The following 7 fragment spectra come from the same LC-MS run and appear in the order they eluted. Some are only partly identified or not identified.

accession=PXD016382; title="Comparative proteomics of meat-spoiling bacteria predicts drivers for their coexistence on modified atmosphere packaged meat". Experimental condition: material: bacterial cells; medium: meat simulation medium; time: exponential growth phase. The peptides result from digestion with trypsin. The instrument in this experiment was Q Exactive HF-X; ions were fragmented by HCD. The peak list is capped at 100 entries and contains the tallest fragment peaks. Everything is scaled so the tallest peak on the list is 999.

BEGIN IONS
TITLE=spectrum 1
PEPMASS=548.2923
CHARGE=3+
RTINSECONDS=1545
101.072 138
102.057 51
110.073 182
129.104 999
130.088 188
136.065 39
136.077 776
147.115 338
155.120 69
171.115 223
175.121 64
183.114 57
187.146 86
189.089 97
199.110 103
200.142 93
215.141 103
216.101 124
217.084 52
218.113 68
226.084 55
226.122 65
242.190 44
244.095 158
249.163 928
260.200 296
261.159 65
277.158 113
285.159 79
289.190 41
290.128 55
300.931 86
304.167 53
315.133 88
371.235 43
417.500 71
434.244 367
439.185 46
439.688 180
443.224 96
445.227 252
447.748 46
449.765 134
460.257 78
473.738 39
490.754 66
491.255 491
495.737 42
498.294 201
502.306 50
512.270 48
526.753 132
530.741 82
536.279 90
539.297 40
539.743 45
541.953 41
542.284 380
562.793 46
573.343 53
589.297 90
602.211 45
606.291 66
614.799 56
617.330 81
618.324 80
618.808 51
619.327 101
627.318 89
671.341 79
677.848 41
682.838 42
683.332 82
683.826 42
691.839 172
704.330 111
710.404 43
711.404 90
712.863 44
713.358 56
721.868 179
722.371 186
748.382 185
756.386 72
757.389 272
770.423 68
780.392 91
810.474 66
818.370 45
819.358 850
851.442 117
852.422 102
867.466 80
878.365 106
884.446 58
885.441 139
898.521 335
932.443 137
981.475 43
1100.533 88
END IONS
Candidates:
1) KATLQSQHETEELK as its M+1 isotope, 99%
Mods: none
Chemical formula: C69H116N20O26
Theoretical neutral mass: 1640.8370 Da
Matched intensity: 35%
Interpreted peaks: 129.104 [y1-H2O+], 542.284 [precursor-NH3+++], 147.115 [y1+], 260.200 [y2+], 757.389 [y13++], 130.088 [y1-NH3+], 722.371 [y12++ M+1], 748.382 [y6+], 110.073 [imm. H], 721.868 [y12++], 691.839 [b12++], 885.441 [y7+], 101.072 [imm. Q], 443.224 [y7++], 200.142 [b2+], 627.318 [b11++], 1100.533 [y9+], 683.332 [b12-NH3++], 671.341 [y11++], 606.291 [y10-NH3++], 183.114 [b2-NH3+], 614.799 [y10++], 713.358 [y12-NH3++], 102.057 [imm. E], 618.808 [b11-NH3++], 512.270 [b9++], 447.748 [b8++], 562.793 [b10++], 712.863 [y12-H2O++], 242.190 [y2-H2O+], 371.235 [y3-H2O+], 682.838 [b12-H2O++], 541.953 [precursor-H2O+++]

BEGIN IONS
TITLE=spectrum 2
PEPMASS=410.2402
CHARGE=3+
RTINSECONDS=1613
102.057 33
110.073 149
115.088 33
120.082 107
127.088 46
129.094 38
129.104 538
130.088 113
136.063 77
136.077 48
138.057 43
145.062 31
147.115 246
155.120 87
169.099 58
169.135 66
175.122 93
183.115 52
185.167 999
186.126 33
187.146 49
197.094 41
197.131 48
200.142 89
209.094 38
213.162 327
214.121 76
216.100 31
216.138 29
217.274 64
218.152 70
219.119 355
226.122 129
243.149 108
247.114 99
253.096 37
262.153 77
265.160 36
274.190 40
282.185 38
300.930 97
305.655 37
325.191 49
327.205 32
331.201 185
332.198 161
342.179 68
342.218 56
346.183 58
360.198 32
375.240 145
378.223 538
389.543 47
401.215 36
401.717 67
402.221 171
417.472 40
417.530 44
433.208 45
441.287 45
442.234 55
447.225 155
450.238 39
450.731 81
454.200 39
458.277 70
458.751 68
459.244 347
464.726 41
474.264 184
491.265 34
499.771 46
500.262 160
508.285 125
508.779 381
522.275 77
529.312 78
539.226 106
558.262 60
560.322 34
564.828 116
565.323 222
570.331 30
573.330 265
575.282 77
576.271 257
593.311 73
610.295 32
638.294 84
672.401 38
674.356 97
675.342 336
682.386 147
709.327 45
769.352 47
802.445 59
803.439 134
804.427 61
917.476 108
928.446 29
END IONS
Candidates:
1) VLVNKVEN[Deamidated]NAK, 95%
Mods: deamidation on N8
Chemical formula: C53H93N15O18
Theoretical neutral mass: 1227.6823 Da
Matched intensity: 47%
Interpreted peaks: 185.167 [a2+], 129.104 [y1-H2O+], 508.779 [y9++], 459.244 [y8++], 675.342 [y6+], 213.162 [b2+], 576.271 [y5+], 147.115 [y1+], 565.323 [y10++], 402.221 [y7++], 332.198 [y3+], 500.262 [y9-NH3++], 447.225 [y4+], 803.439 [y7+], 130.088 [y1-NH3+], 917.476 [y8+], 200.142 [y2-H2O+], 450.731 [y8-NH3++], 218.152 [y2+], 558.262 [y5-H2O+], 342.218 [internal-VNK], 499.771 [y9-H2O++], 441.287 [internal-VNKV], 450.238 [y8-H2O++], 102.057 [imm. E], 327.205 [internal-LVN]

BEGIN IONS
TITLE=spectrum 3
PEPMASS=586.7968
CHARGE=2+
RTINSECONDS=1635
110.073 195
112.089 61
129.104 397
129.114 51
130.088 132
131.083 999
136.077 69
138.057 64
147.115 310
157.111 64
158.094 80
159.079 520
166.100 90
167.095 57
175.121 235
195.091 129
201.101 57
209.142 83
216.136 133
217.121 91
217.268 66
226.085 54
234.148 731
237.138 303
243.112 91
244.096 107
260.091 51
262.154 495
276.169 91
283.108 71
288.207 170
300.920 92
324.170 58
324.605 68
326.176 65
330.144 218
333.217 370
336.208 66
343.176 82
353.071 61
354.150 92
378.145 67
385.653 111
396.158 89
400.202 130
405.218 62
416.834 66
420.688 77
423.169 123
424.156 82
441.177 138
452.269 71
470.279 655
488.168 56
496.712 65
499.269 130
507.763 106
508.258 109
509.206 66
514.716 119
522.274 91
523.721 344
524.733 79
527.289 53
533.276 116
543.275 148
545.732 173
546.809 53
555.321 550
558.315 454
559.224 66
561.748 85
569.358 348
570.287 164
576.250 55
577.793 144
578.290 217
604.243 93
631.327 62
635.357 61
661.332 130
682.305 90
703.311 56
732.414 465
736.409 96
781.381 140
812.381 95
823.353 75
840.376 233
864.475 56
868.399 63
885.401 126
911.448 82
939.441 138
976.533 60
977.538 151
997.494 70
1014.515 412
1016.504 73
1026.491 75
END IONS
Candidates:
1) SANGQ[Ammonia-loss]YVHVSK, 60%
2) SAN[Ammonia-loss]GQYVHVSK, 15%
Interpreted peaks, taking the likeliest candidate: 131.083 [a2+], 234.148 [y2+], 470.279 [y4+], 159.079 [b2+], 732.414 [y6+], 1014.515 [y9+], 129.104 [y1-H2O+], 333.217 [y3+], 147.115 [y1+], 237.138 [internal-VH], 840.376 [b8+], 330.144 [b4+], 578.290 [precursor-NH3++], 110.073 [imm. H], 543.275 [y10++], 577.793 [precursor-H2O++], 441.177 [b5+], 939.441 [b9+], 216.136 [y2-H2O+], 130.088 [y1-NH3+], 499.269 [internal-YVHV], 400.202 [internal-YVH], 423.169 [b5-H2O+], 507.763 [y9++], 812.381 [a8+], 604.243 [b6+], 276.169 [y5-H2O++], 217.121 [y2-NH3+], 243.112 [internal-ANG], 209.142 [internal-VH-CO], 424.156 [b5-NH3+], 911.448 [a9+], 420.688 [b8++], 823.353 [b8-NH3+], 283.108 [internal-NGQ[Ammonia-loss]], 452.269 [y4-H2O+], 997.494 [y9-NH3+], 136.077 [imm. Y], 336.208 [internal-VHV], 324.170 [internal-HVS], 703.311 [b7+], 576.250 [a6+]

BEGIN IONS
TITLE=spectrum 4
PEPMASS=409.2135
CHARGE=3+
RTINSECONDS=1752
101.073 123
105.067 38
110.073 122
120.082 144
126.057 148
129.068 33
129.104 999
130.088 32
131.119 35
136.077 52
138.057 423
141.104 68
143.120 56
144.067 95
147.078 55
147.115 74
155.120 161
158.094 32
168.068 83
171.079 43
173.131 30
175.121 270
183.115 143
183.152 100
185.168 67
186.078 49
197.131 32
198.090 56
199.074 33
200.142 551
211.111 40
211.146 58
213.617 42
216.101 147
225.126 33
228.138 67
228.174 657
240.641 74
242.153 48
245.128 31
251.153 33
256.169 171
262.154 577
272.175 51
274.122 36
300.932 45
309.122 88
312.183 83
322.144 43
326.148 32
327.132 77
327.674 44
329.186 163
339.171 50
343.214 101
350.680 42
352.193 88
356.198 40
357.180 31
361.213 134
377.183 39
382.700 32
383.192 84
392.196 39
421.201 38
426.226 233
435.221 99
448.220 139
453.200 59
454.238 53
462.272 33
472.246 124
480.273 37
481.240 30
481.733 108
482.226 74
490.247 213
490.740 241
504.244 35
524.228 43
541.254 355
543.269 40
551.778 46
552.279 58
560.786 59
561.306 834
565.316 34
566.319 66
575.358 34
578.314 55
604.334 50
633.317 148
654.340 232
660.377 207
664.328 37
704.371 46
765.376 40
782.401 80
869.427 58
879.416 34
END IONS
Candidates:
1) NLQSQIDNHR as its M+1 isotope, 99%
Mods: none
Chemical formula: C49H81N19O18
Theoretical neutral mass: 1223.6007 Da
Matched intensity: 29%
Source protein: Chromosome partition protein Smc (smc, A0A9Q3SZ95)
Species: Leuconostoc gasicomitatum
Interpreted peaks: 200.142 [a2+], 541.254 [y4+], 175.121 [y1+], 490.740 [y8-NH3++], 426.226 [y3+], 654.340 [y5+], 490.247 [y8-H2O++], 329.186 [internal-LQS], 101.073 [imm. Q], 110.073 [imm. H], 435.221 [y7++], 383.192 [y6-NH3++], 312.183 [y2+], 782.401 [y6+], 228.138 [b2+], 869.427 [y7+], 339.171 [b3-NH3+], 327.674 [y5++], 524.228 [y4-NH3+], 213.617 [y3++], 356.198 [b3+], 765.376 [y6-NH3+], 211.111 [b2-NH3+], 382.700 [y6-H2O++], 158.094 [y1-NH3+], 357.180 [internal-QID]

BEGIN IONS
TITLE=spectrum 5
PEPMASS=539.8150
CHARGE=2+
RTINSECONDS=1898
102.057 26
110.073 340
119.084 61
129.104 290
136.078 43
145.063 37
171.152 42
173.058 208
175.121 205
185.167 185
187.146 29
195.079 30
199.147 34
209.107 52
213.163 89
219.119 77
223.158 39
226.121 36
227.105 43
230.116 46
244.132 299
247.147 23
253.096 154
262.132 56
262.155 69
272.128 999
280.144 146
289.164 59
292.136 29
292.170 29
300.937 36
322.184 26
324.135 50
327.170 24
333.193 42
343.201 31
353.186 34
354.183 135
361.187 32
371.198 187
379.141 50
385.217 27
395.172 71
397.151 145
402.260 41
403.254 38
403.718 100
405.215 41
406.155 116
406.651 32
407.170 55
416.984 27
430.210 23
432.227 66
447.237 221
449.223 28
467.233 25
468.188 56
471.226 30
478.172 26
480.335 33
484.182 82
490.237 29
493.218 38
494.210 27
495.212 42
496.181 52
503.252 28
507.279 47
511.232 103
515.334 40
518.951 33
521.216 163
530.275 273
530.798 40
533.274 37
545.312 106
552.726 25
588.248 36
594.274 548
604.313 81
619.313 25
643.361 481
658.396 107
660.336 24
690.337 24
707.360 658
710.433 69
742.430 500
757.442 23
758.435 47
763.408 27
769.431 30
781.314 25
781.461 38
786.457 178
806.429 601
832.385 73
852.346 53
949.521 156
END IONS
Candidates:
1) KYQIIAGER as its M+1 isotope, 90%
Mods: none
Chemical formula: C48H80N14O14
Theoretical neutral mass: 1076.5978 Da
Matched intensity: 10%
Interpreted peaks: 175.121 [y1+], 786.457 [y7+], 949.521 [y8+], 658.396 [y6+], 545.312 [y5+], 432.227 [y4+], 136.078 [imm. Y], 530.798 [precursor-NH3++], 361.187 [y3+], 769.431 [y7-NH3+], 292.170 [b2+], 385.217 [y7-NH3++], 102.057 [imm. E]

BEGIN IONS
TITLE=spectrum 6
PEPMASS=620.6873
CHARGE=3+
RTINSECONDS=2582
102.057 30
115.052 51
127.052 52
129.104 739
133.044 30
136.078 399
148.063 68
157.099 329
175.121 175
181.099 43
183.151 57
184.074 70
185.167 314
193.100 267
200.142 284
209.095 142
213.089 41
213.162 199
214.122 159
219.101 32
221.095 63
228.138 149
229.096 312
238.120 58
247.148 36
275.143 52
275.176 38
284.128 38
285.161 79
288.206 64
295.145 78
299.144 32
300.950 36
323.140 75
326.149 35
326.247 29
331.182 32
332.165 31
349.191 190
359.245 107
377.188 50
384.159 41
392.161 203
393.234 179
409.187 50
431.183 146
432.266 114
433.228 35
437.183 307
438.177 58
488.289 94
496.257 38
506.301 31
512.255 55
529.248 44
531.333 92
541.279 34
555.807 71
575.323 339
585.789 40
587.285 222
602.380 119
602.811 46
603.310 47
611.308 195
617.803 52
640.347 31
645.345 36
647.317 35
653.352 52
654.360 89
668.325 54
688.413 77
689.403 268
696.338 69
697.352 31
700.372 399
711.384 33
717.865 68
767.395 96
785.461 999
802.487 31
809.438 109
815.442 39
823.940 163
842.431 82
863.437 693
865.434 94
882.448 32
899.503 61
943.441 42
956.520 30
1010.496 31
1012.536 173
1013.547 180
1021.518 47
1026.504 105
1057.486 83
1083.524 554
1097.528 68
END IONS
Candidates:
1) LVIVVTHSQSVAEYGTR as its M+1 isotope, 90%
Mods: none
Chemical formula: C82H135N23O26
Theoretical neutral mass: 1857.9949 Da
Matched intensity: 14%
Interpreted peaks: 136.078 [imm. Y], 185.167 [a2+], 213.162 [b2+], 175.121 [y1+], 823.940 [y15++], 767.395 [y14++], 696.338 [y6+], 717.865 [y13++], 1097.528 [y10+], 668.325 [y12++], 617.803 [y11++], 496.257 [y4+], 882.448 [y8+], 1010.496 [y9+], 102.057 [imm. E], 326.247 [b3+]

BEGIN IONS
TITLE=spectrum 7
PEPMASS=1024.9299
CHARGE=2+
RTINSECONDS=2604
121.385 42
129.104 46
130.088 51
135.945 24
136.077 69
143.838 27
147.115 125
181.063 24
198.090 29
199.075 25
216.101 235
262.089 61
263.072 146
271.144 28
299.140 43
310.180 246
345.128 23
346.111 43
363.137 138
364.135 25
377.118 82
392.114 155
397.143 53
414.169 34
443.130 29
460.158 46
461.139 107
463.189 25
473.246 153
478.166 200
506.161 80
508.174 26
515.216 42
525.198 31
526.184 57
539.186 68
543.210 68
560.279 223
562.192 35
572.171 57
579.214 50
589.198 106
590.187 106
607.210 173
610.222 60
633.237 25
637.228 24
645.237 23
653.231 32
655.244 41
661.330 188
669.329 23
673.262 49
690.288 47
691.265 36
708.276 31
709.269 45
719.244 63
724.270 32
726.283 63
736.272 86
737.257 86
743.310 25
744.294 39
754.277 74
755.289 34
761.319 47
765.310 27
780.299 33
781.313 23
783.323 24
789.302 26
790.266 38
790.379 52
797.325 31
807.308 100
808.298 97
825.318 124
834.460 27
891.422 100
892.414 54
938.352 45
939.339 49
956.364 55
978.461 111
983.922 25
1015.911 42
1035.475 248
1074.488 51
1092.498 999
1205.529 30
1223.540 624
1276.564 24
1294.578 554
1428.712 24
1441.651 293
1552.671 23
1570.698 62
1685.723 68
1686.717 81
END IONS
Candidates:
1) TNM[Oxidation]DEFAMGGSTETSYYK as its M+1 isotope, 99%
Mods: oxidation on M3
Chemical formula: C86H126N20O34S2
Theoretical neutral mass: 2046.8187 Da
Matched intensity: 82%
Interpreted peaks: 1092.498 [y10+], 1223.540 [y11+], 1294.578 [y12+], 1441.651 [y13+], 1035.475 [y9+], 310.180 [y2+], 216.101 [b2+], 560.279 [y4+], 478.166 [b4+], 661.330 [y5+], 607.210 [b5+], 473.246 [y3+], 263.072 [internal-M[Oxidation]D], 363.137 [b3+], 147.115 [y1+], 825.318 [b7+], 978.461 [y8+], 461.139 [b4-NH3+], 590.187 [b5-NH3+], 589.198 [b5-H2O+], 807.308 [b7-H2O+], 891.422 [y7+], 808.298 [b7-NH3+], 737.257 [b6-NH3+], 736.272 [b6-H2O+], 377.118 [internal-NM[Oxidation]D], 1686.717 [y15+ M+1], 506.161 [internal-NM[Oxidation]DE], 754.277 [b6+], 136.077 [imm. Y], 543.210 [b5-CH4SO+], 539.186 [internal-M[Oxidation]DEF], 1685.723 [y15+], 726.283 [a6+], 1570.698 [y14+], 262.089 [internal-NM[Oxidation]], 956.364 [b8+], 790.379 [y6+], 130.088 [y1-NH3+], 1074.488 [y10-H2O+], 579.214 [a5+], 939.339 [b8-NH3+], 761.319 [b7-CH4SO+], 460.158 [b4-H2O+], 129.104 [y1-H2O+], 938.352 [b8-H2O+], 346.111 [b3-NH3+], 299.140 [b3-CH4SO+], 1015.911 [precursor-NH3++], 515.216 [internal-TSYY], 414.169 [b4-CH4SO+], 797.325 [a7+], 1205.529 [y11-H2O+], 198.090 [b2-H2O+], 463.189 [internal-DEFA], 199.075 [b2-NH3+], 1276.564 [y12-H2O+], 1552.671 [y14-H2O+], 345.128 [b3-H2O+]